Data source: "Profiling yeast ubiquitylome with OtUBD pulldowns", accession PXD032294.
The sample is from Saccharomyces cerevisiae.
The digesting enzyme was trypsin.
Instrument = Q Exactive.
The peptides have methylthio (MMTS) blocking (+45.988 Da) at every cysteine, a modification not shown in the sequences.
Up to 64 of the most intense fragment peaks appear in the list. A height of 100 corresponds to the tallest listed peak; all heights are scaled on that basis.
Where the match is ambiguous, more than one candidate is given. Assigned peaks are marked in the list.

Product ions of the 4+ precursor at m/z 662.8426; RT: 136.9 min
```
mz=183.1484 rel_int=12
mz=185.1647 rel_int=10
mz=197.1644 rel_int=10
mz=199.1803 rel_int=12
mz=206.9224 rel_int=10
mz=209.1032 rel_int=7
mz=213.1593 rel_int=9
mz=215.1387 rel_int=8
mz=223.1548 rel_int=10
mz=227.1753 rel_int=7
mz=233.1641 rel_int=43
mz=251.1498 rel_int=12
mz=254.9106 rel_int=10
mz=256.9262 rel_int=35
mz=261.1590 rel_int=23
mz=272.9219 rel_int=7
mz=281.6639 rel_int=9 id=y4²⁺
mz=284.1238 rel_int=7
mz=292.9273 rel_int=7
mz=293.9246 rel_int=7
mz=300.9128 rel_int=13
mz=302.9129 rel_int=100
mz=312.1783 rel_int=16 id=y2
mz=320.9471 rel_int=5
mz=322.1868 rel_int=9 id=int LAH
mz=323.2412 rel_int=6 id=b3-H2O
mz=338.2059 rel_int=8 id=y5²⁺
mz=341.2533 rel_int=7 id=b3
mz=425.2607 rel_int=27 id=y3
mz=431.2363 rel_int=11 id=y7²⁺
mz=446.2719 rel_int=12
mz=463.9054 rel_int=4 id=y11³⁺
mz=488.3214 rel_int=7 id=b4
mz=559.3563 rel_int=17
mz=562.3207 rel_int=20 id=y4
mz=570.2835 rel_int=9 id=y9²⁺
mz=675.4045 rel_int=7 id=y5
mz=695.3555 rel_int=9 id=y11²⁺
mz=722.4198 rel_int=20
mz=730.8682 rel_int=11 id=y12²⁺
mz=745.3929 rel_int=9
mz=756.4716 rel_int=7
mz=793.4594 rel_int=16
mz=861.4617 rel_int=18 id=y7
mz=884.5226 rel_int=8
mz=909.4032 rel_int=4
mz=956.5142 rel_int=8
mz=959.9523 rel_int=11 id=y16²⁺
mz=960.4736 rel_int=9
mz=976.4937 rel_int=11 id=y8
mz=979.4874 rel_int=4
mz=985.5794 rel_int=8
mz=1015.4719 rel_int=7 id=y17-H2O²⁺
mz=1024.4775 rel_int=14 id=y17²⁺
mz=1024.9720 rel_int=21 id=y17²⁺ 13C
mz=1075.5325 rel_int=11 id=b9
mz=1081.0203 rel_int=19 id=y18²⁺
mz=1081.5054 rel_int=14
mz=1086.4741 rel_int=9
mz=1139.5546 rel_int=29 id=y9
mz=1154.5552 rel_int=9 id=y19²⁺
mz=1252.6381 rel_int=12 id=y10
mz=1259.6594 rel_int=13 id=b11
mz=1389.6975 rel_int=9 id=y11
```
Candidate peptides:
1. KVLFLEDDDLAHIYDGELHIHR (confidence 0.99)
Calculated mass: 2647.3395 Da; Error: +0.7 ppm; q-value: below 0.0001; Taxon: Saccharomyces cerevisiae; Neutral mass: 2647.341 Da; Order not fixed by the main ion series: K1-L3, G16-E17, H21-R22